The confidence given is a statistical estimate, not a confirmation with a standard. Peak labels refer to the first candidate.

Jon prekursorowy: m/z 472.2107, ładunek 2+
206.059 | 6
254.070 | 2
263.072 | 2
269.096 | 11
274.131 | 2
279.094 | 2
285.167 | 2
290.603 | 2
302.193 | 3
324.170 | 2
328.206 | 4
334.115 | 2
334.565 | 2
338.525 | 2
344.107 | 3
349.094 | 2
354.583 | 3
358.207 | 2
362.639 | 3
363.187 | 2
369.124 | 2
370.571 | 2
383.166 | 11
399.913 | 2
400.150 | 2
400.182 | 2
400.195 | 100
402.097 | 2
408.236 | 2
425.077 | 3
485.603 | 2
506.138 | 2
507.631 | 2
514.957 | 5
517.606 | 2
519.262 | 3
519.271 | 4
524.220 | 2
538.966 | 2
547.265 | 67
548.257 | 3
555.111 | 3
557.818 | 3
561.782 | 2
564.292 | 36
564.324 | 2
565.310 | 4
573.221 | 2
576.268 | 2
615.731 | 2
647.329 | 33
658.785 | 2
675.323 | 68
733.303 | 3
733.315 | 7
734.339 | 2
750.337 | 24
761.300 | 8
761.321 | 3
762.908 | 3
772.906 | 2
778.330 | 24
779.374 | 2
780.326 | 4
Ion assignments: 269.096 y2, 285.167 b3, 383.166 b4-17, 400.195 b4, 519.271 a5, 547.265 b5, 647.329 a6, 675.323 b6, 750.337 a7, 761.300 b7-17, 778.330 b7
Hits:
#1 RGADFQCF (98%)
Modifications: none
Calculated mass: 942.4018 Da
Intensity explained: 67%
Cleavages seen: 5 of 7
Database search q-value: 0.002
From protein: Collagen alpha-1(XVIII) chain (Col18a1, P39061)
Position in protein: 1617-1624
Protein's organism: Mus musculus
Neutral mass: 942.407 Da
Stretches of unproven order: R1-A3

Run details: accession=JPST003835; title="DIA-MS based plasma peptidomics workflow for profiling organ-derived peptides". The sample is from Mus musculus. Sample conditions: material: plasma; extract: endogenous peptide extract. Digestion: none; peptides measured without protease treatment. The instrument was timsTOF HT.